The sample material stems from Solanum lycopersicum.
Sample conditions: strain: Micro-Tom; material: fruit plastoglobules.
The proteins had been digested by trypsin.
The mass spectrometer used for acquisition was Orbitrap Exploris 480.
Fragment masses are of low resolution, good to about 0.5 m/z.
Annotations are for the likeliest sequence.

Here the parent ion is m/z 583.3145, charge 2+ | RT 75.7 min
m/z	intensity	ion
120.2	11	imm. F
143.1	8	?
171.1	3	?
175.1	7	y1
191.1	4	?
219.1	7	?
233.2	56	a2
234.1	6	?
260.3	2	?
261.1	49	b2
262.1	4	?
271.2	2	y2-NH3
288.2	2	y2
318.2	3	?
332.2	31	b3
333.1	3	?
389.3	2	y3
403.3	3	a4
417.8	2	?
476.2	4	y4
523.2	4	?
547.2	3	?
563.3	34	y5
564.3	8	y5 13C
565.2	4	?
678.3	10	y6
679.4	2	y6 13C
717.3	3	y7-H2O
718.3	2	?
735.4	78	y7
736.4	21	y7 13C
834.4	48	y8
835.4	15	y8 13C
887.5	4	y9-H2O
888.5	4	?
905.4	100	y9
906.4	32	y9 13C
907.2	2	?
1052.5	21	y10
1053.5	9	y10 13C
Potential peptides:
1. IFAVGDSSTLR: 99%
Elemental formula: C51H84N14O17
Monoisotopic mass: 1164.6139 Da
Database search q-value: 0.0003
Source protein: demethylphylloquinone reductase (LOC101263978, A0A3Q7FJ59)
Taxon: Solanum lycopersicum
Precursor neutral mass: 1164.614 Da
Order not shown by the fragments: none